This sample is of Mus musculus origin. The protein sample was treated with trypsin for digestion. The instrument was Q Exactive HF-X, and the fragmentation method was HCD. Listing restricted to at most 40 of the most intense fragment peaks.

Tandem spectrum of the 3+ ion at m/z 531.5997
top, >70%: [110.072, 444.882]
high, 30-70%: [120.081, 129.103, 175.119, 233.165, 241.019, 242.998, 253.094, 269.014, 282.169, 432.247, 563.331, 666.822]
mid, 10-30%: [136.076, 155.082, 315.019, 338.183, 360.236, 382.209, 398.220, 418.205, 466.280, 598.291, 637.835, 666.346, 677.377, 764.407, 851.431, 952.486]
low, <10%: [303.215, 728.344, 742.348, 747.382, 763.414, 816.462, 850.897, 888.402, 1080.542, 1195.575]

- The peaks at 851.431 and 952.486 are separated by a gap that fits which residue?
  The gap is 101.055, which matches threonine (T), residue mass 101.048.

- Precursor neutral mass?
  The calculation (m/z − 1.00728) × 3 returns 1591.777 Da.

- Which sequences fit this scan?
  {"FIHDQTSSNPKYR": "99%"}

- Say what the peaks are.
  y1 175.119
y2 338.183
y3 466.280
y4 563.331
y4++ 282.169
y5 677.377
y6 764.407
y7 851.431
y8 952.486
y9 1080.542
y10 1195.575
y10++ 598.291
y11++ 666.822
y11+++ 444.882
b3 398.220
b6 742.348
y6-NH3 747.382
a2 233.165
internal HD 253.094
imm(H) 110.072
imm(F) 120.081
imm(Y) 136.076